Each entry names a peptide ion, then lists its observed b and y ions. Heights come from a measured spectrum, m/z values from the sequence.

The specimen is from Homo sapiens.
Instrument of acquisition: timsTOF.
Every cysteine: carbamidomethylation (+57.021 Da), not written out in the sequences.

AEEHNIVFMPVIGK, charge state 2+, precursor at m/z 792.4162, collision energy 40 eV
1267.614, 21 <b11>; 1117.644, 36 <y10>; 1071.493, 32 <b9>; 1003.601, 35 <y9>; 940.452, 97 <b8>; 890.517, 100 <y8>; 793.384, 70 <b7>; 791.448, 72 <y7>; 694.315, 95 <b6>; 644.380, 47 <y6>
581.231, 17 <b5>; 513.340, 55 <y5>; 467.188, 71 <b4>

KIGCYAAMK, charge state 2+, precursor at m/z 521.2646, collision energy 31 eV
913.427, 34 <y8>; 895.416, 72 <b8>; 800.343, 31 <y7>; 764.376, 58 <b7>; 743.321, 57 <y6>; 693.339, 53 <b6>; 420.228, 52 <y4>; 349.190, 40 <y3>; 278.153, 100 <y2>

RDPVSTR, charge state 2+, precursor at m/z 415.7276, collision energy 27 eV
674.347, 28 <y6>; 656.336, 45 <b6>; 559.320, 100 <y5>; 555.289, 21 <b5>; 468.257, 12 <b4>; 462.267, 37 <y4>; 369.188, 70 <b3>; 363.199, 28 <y3>; 272.135, 31 <b2>

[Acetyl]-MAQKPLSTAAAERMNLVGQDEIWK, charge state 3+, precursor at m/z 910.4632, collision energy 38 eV
1241.620, 14 <b12>; 1115.070, 45 <y20^2+>; 1087.578, 32 <y9>; 1066.544, 59 <y19^2+>; 974.494, 78 <y8>; 966.486, 100 <y17^2+>; 956.493, 35 <b18^2+>; 899.466, 41 <b8>; 821.906, 59 <b15^2+>; 809.406, 27 <y13^2+>
690.346, 31 <y5>; 598.302, 41 <b5>; 544.293, 59 <y9^2+>; 450.236, 47 <b8^2+>

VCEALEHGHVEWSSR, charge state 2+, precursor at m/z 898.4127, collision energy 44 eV
1407.676, 45 <y12>; 1223.555, 41 <y10>; 1094.513, 67 <y9>; 957.454, 46 <y8>; 900.432, 18 <y7>; 896.393, 69 <b8>; 839.372, 25 <b7>; 763.373, 48 <y6>; 702.313, 34 <b6>; 664.305, 51 <y5>
573.270, 78 <b5>; 535.262, 94 <y4>; 460.186, 20 <b4>; 389.149, 87 <b3>; 349.183, 85 <y3>; 260.106, 100 <b2>

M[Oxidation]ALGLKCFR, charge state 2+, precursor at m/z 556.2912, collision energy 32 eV
790.395, 100 <b7>; 780.419, 60 <y6>; 630.364, 28 <b6>; 502.269, 64 <b5>; 482.218, 47 <y3>; 322.187, 75 <y2>; 175.119, 96 <y1>

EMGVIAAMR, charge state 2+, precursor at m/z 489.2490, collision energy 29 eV
848.448, 17 <y8>; 803.379, 3 <b8>; 717.408, 100 <y7>; 660.386, 8 <y6>; 561.318, 56 <y5>; 530.264, 8 <b5>; 448.234, 32 <y4>; 417.180, 10 <b4>; 377.197, 10 <y3>; 318.112, 12 <b3>

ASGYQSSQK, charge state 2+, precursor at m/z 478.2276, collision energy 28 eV
884.411, 74 <y8>; 797.379, 68 <y7>; 740.357, 25 <y6>; 577.294, 43 <y5>; 449.235, 100 <y4>; 362.203, 60 <y3>

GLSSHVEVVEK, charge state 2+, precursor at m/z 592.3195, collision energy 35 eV
1037.526, 53 <b10>; 1013.526, 100 <y9>; 926.494, 38 <y8>; 908.484, 34 <b9>; 839.462, 15 <y7>; 809.415, 61 <b8>; 710.347, 64 <b7>; 702.403, 59 <y6>; 603.335, 65 <y5>; 581.304, 29 <b6>
482.236, 39 <b5>; 474.292, 73 <y4>; 375.224, 41 <y3>; 258.145, 33 <b3>

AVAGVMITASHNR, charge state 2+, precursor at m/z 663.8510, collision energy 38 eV
1085.552, 42 <y10>; 1028.531, 46 <y9>; 929.462, 41 <y8>; 798.422, 50 <y7>; 685.338, 95 <y6>; 584.290, 37 <y5>; 513.253, 100 <y4>; 398.240, 67 <b5>; 299.171, 56 <b4>

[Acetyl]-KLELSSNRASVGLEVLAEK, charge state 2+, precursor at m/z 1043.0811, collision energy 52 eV
1115.631, 48 <y11>; 1044.594, 77 <y10>; 970.532, 43 <b8>; 801.472, 54 <y7>; 700.388, 39 <b6>; 559.345, 54 <y5>; 460.277, 100 <y4>; 347.193, 84 <y3>

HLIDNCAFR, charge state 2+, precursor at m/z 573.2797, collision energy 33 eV
1008.493, 28 <y8>; 971.440, 24 <b8>; 895.409, 31 <y7>; 782.325, 54 <y6>; 667.298, 100 <y5>; 479.261, 41 <b4>; 251.150, 45 <b2>

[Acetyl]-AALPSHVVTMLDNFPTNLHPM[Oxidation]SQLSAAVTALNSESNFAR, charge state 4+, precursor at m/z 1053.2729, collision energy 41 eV
1379.691, 6 <y13>; 1308.654, 24 <y12>; 1209.586, 20 <y11>; 1124.045, 10 <y21^2+>; 1108.538, 39 <y10>; 1055.515, 75 <y20^2+>; 1037.501, 100 <y9>; 982.501, 30 <b18^2+>; 933.471, 50 <y18^2+>; 924.417, 67 <y8>
918.504, 16 <b9>; 825.926, 48 <y16^2+>; 810.374, 31 <y7>; 723.342, 21 <y6>; 654.831, 42 <y12^2+>; 605.297, 56 <y11^2+>; 594.299, 68 <y5>; 507.267, 70 <y4>; 393.224, 61 <y3>; 246.156, 33 <y2>